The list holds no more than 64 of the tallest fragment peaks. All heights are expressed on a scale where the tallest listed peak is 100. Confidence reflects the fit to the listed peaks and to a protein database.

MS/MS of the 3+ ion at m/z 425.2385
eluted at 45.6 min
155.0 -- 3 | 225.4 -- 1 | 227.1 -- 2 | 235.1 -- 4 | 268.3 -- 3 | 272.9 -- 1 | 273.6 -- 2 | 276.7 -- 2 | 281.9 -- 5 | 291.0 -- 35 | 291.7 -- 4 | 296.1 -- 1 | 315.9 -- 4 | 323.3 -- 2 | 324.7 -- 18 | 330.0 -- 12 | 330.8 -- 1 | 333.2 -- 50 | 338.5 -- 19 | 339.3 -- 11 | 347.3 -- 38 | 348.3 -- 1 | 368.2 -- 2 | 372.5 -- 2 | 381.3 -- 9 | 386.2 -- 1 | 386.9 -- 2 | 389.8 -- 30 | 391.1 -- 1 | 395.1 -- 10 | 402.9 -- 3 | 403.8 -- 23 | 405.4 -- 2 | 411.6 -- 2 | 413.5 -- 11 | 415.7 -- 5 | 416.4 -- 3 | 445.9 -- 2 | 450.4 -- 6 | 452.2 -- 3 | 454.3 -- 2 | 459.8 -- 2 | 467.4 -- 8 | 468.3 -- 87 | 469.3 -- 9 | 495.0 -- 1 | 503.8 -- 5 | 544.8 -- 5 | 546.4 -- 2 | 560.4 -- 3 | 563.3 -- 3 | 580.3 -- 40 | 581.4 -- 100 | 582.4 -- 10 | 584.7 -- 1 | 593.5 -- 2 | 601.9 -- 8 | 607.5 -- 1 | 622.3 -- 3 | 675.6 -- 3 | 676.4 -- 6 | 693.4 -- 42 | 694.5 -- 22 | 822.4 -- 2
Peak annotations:
155.0 y1
268.3 y2
339.3 y3
468.3 y4
581.4 y5
544.8 y9(2+)
601.9 y10(2+)
452.2 b4
580.3 b5
291.0 b5(2+)
693.4 b6
347.3 b6(2+)
403.8 b7(2+)
503.8 b9(2+)
560.4 b10(2+)
450.4 y4-H2O
467.4 y8-H2O(2+)
469.3 y4 M+1
582.4 y5 M+1
Best candidate: ANHEQIIEAIK(+8.01)
Confidence: almost certain
Also possible: none found
Calculated mass: 1272.6917 Da
Error: +1.5 ppm
Backbone bonds with an ion: 9 of 10
From protein: Large ribosomal subunit protein bL12 (rplL, A6QEJ2)
Stretches of unproven order: H3-E4

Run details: The sample derives from Staphylococcus aureus subsp. aureus str. Newman. The digesting enzyme was trypsin. These are CID spectra. Fragments were measured at unit resolution, so match them within 0.5 m/z.